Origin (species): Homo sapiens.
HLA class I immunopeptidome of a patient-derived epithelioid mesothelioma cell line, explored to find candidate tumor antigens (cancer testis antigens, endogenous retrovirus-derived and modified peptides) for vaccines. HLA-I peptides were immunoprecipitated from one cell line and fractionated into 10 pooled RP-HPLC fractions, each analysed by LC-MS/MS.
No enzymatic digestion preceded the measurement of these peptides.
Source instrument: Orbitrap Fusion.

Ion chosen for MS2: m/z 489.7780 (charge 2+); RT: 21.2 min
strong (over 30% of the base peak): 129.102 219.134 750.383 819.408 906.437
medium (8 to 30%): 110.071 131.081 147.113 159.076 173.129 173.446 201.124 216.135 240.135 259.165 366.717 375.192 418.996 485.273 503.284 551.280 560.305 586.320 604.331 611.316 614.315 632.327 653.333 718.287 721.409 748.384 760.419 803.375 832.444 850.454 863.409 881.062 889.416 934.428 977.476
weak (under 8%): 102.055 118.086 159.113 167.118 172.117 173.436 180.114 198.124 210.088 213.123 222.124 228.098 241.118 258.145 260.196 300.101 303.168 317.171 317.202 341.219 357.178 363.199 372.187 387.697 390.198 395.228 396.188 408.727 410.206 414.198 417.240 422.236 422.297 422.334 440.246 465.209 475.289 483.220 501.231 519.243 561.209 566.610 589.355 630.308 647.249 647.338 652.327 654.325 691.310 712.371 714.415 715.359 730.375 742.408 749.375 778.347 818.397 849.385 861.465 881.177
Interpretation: KESSKSITV
Assignment confidence: very high, 99%
Competing matches: none found
Explained intensity: 16%; Bond coverage: 6 of 8; From protein: Pregnancy-specific beta-1-glycoprotein 4 (PSG4, Q00888); Protein positions: 403-411; Protein's organism: Homo sapiens; Stretches of unproven order: S3-K5
Labelled peaks: 102.055 -> immonium E; 118.086 -> y1; 201.124 -> y2-H2O; 219.134 -> y2; 240.135 -> b2-H2O; 241.118 -> b2-NH3; 258.145 -> b2; 414.198 -> b4-H2O; 422.236 -> b8-H2O++; 560.305 -> b5; 630.308 -> b6-NH3; 647.338 -> b6; 721.409 -> y7; 742.408 -> b7-H2O; 760.419 -> b7; 832.444 -> y8-H2O; 850.454 -> y8; 861.465 -> b8